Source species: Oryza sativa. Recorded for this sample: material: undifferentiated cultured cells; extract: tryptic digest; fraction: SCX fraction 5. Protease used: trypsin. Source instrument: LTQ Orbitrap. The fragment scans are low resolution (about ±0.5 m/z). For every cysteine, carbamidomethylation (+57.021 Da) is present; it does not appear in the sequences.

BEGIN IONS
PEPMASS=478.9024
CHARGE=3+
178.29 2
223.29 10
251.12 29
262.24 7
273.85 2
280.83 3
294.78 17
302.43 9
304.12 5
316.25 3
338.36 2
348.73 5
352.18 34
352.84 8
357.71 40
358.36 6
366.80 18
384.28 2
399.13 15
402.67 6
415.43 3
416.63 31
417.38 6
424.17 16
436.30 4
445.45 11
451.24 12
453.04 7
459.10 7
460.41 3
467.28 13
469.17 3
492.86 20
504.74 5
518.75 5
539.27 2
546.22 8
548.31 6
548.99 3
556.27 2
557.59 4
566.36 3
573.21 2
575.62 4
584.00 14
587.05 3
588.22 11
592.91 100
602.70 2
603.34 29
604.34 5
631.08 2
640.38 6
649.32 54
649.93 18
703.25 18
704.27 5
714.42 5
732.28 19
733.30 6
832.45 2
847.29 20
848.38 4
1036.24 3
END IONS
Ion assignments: y2 +SR 262.24, y3 +H 399.13, y4 +F 546.22, y5 +G 603.34, y5^2+ 302.43, y6 +E 732.28, y6^2+ 366.80, y7 +D 847.29, y7^2+ 424.17, y8^2+ +H 492.86, y10^2+ +AE 592.91, y11^2+ +L 649.32, b2 +HL 251.12, b4 +AE 451.24, b5 +H 588.22, b5^2+ 294.78, b6 +D 703.25, b6^2+ 352.18, b7 +E 832.45, b7^2+ 416.63, b8^2+ +G 445.45, b9^2+ +F 518.75, y6-H2O^2+ 357.71, b3-H2O 304.12, y5 M+1 604.34, b6 M+1 704.27, y6 M+1 733.30, y7 M+1 848.38
Rank 1: HLAEHDEGFHSR
ID confidence: 99%
Chemical formula: C61H87N21O20
Calculated mass: 1433.6436 Da
Matched intensity: 75%
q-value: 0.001
Precursor neutral mass: 1433.685 Da